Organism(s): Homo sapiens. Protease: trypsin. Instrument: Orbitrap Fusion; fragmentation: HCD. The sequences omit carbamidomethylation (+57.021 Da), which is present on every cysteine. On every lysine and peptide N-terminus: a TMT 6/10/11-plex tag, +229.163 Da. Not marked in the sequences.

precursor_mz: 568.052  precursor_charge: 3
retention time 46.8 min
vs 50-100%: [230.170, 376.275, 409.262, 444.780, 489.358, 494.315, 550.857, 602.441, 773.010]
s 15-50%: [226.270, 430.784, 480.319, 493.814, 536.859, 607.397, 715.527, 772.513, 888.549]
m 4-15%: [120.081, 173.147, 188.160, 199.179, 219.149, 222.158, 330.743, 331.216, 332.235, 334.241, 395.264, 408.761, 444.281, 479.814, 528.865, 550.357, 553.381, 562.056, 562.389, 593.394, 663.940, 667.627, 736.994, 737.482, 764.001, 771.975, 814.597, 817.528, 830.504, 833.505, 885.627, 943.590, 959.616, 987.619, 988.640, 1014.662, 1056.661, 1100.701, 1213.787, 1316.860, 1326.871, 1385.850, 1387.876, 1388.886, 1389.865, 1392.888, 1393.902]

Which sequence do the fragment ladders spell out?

Taking the precursor at m/z 568.052 with its charge of 3+, we get a neutral mass of 1701.134 Da.

y series read C-terminus first; origin at water plus a proton (19.018):
y1 376.275: +357.257 = K(+229.16)
y2 489.358: +113.083 = L/I
y3 602.441: +113.083 = L/I
y4 715.527: +113.086 = L/I
y5 814.597: +99.070 = V
y6 885.627: +71.030 = A
y7 1014.662: +129.035 = E
What is left from the last y ion to MH+: 687.48 = possibly K(+229.16) + T, after taking off the terminal +229.16

b series (read from the N-terminus; start 1.007, a proton):
b1 331.216: +330.209 = T with the terminal +229.16
b? 888.549: +557.333 = unidentified residues
b? 987.619: +99.070 = V
b? 1100.701: +113.082 = L/I
b? 1213.787: +113.086 = L/I
b? 1326.871: +113.084 = L/I
Difference between MH+ less water and the last b ion: 357.26 = K(+229.16)

Given the precursor mass, the b ion at 331.216 and the y ion at 1014.662 break bonds that are 357.27 apart: K(+229.16)

Assigned peptide TKEAVLLLK, theoretical mass 1701.137 Da. Caveat: nothing in these steps tells L from I.

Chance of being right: 0.99
Labelled peaks: y1 at 376.275, y2 at 489.358, y3 at 602.441, y4 at 715.527, y5 at 814.597, y6 at 885.627, y7 at 1014.662, b1 at 331.216, b3^2 at 409.262, b4 at 888.549, b4^2 at 444.780, b5 at 987.619, b5^2 at 494.315, b6 at 1100.701, b6^2 at 550.857, b7 at 1213.787, b7^2 at 607.397, b8 at 1326.871, b8^2 at 663.940, cleaved tag at 230.170